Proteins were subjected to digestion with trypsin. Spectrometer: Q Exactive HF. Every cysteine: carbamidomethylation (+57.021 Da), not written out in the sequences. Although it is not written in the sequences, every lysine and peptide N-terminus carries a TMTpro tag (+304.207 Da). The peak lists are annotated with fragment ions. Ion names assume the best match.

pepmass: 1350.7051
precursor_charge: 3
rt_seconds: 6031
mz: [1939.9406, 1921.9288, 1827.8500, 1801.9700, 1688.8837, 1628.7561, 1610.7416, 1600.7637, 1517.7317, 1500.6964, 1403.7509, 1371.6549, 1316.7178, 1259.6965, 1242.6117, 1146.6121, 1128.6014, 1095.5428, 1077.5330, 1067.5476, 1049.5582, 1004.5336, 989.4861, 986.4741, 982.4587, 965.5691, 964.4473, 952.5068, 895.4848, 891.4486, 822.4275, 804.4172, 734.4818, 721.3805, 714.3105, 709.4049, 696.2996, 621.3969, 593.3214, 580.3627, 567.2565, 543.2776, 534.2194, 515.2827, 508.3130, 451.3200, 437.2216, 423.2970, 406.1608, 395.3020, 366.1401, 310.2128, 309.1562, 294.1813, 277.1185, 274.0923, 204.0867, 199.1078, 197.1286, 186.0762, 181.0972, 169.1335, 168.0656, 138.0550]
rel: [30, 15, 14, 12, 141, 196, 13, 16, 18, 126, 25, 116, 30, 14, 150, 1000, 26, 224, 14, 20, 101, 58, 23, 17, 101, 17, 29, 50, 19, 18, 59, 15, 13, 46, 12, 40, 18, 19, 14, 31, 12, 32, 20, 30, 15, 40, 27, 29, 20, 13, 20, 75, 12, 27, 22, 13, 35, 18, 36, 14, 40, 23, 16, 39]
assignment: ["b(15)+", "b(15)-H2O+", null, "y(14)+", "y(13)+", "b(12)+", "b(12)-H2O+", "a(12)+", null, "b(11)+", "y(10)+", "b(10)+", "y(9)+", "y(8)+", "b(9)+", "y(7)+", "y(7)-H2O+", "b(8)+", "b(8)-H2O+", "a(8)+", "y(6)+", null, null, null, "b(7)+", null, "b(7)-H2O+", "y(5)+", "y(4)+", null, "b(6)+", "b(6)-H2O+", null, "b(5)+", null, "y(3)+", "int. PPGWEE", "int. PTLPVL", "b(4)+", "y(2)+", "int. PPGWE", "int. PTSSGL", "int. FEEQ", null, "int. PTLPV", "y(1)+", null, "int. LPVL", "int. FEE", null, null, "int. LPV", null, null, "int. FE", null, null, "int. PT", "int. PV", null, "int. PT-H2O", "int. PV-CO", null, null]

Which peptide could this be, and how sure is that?
1. GGSSQTCIFEEQPTLPVLLPTSSGLPPGWEEK	99%

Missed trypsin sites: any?
There are none.

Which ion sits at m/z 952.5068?
Identity of m/z 952.5068: y(5)+ - the last 5 residues (GWEEK), charge 1+.